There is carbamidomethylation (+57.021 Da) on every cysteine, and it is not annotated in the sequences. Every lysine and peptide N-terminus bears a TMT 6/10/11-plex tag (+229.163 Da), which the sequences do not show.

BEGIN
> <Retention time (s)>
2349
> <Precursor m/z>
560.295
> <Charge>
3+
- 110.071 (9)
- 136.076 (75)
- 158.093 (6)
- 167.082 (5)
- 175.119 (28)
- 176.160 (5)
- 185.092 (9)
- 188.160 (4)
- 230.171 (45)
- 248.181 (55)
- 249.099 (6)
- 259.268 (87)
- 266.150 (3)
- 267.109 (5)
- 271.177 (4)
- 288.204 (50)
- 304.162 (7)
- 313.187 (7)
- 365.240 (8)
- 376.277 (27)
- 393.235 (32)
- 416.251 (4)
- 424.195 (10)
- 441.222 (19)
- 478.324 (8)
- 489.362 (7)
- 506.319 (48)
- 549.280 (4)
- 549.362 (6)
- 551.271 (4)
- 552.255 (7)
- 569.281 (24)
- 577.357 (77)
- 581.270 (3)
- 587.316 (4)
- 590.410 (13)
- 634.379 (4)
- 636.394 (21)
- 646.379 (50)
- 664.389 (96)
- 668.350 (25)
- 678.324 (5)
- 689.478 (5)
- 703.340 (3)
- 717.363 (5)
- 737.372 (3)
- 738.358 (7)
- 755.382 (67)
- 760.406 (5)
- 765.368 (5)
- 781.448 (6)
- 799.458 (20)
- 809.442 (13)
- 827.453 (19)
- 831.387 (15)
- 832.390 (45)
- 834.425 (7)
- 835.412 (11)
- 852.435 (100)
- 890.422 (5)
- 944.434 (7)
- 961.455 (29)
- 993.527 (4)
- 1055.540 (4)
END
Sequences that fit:
* YLASYPSVQHER (confident)
Chemical formula: C73[13C]4H116N19[15N]O22; Theoretical neutral mass: 1677.8678 Da; Intensity explained: 68%; Bonds covered: 11 of 11; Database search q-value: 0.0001; Protein match: Laccase (cotA, P07788); Observed mass: 1677.863 Da
Identified fragments: y1 (175.12); y2 (304.16); y3 (441.22); y4 (569.28); y5 (668.35); y6 (755.38); y7 (852.44); b1 (393.24); b2 (506.32); b3 (577.36); b4 (664.39); b5 (827.45); y1-NH3 (158.09); y3-NH3 (424.20); y4-H2O (551.27); y4-NH3 (552.26); y6-H2O (737.37); y6-NH3 (738.36); y7-H2O (834.43); y7-NH3 (835.41); b4-H2O (646.38); b5-H2O (809.44); b7-H2O (993.53); a1 (365.24); a2 (478.32); a3 (549.36); a4 (636.39); a5 (799.46); internal-PS-H2O (167.08); internal-PS (185.09); internal-HE-H2O (249.10); internal-HE (267.11); internal-PSVQH (549.28); internal-PSVQHE (678.32); immonium H (110.07); immonium Y (136.08); whole tag (230.17)

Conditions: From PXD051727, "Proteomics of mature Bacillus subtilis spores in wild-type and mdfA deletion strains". The specimen is from Bacillus subtilis PY79. Sample conditions: strain: PY79; material: mature spores; extract: high pH reversed-phase peptide fraction; fraction: 3. The peptides come from proteins digested with trypsin. The experiment used Orbitrap Fusion as its mass spectrometer.